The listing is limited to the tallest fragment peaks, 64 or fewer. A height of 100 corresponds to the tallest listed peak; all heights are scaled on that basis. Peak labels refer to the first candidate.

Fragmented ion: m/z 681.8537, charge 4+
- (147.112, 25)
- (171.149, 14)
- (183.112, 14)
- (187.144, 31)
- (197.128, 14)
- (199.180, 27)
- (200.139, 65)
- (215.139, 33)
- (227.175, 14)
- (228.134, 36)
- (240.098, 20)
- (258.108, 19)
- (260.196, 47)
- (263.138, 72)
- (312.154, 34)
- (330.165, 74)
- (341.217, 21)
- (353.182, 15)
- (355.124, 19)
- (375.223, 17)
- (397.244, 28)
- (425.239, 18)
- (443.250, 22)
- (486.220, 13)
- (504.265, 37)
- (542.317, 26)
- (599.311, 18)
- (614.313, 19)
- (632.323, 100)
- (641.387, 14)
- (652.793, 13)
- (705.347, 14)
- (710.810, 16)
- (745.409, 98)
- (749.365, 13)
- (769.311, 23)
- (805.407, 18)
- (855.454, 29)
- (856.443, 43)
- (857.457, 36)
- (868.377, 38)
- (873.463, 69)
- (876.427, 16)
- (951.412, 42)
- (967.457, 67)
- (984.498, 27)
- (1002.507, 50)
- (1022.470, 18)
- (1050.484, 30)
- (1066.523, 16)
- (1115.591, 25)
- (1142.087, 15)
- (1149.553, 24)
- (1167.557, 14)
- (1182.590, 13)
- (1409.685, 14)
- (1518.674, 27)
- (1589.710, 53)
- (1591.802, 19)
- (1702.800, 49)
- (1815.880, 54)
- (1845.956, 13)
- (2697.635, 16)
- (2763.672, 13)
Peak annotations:
ion	m/z
y1	147.112
y2	260.196
y3	375.223
y4	504.265
y5	632.323
y6	745.409
y7	873.463
y8	1002.507
y9	1115.591
b3	330.165
b4	443.250
b5	542.317
b6	641.387
b13	1409.685
b13^2+	705.347
b15^2+	805.407
y5-H2O	614.313
y7-H2O	855.454
y7-NH3	856.443
y8-H2O	984.498
b3-H2O	312.154
b4-H2O	425.239
b15-H2O	1591.802
TI-CO internal	187.144
TI-H2O internal	197.128
TI internal	215.139
EQ-H2O internal	240.098
EQ internal	258.108
IQED internal	486.220
Candidate peptides: {"IDTIVVSTQHAEDVTLEQIQEDIK": "98%"}
Monoisotopic mass: 2723.3865 Da; Precursor mass error: -0.3 ppm; Intensity explained: 50%; Cleavages seen: 14 of 23; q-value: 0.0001; Order not shown by the fragments: I1-T3, S7-D13, V14-T15

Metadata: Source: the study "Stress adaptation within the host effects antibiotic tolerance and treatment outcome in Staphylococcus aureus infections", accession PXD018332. The biological material was derived from Staphylococcus aureus. Recorded for this sample: extract: insoluble protein fraction, trypsin digest. The proteins were cleaved with trypsin. Which instrument? Q Exactive.